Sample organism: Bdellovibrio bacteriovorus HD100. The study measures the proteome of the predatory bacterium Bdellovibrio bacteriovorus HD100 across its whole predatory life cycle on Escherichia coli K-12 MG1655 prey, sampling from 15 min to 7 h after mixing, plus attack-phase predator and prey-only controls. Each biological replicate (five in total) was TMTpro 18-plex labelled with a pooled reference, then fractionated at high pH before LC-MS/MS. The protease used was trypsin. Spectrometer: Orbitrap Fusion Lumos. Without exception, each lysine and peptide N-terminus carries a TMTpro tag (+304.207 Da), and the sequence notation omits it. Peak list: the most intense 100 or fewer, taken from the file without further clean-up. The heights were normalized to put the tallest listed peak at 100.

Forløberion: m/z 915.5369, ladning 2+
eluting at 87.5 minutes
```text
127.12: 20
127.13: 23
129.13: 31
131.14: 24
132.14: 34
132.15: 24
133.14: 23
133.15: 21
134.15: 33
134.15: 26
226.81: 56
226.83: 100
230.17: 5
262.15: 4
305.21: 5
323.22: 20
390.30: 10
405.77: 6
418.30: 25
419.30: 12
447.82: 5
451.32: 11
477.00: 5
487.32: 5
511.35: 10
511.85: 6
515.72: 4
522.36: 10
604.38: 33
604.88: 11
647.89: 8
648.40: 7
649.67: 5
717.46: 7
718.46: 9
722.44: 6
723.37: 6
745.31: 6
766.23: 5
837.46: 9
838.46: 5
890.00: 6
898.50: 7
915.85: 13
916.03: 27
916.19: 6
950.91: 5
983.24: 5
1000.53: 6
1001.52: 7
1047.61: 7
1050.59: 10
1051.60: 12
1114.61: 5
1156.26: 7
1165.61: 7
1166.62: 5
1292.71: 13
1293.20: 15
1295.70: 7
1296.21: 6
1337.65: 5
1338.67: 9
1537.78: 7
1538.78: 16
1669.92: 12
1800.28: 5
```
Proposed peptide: IWIIYDAEAK (99%)
Chemical formula: C75[13C]14H138N14[15N]4O22
Calculated monoisotopic mass: 1829.0584 Da
Share of listed intensity explained: 44%
Measured neutral mass: 1829.059 Da
Residues whose order the peaks leave open: A7-E8
Peak annotations: 132.14 = reporter ion | 134.15 = reporter ion | 604.38 = b2+ | 129.13 = reporter ion | 134.15 = reporter ion | 418.30 = b1+ | 132.15 = reporter ion | 131.14 = reporter ion | 127.13 = reporter ion | 133.14 = reporter ion | 133.15 = reporter ion | 127.12 = reporter ion | 419.30 = b1+ M+1 | 451.32 = y1+ | 390.30 = a1+ | 522.36 = y2+ | 837.46 = y5+ | 717.46 = b3+ | 722.44 = y4+ | 1000.53 = y6+ | 838.46 = y5+ M+1 | 305.21 = tag ion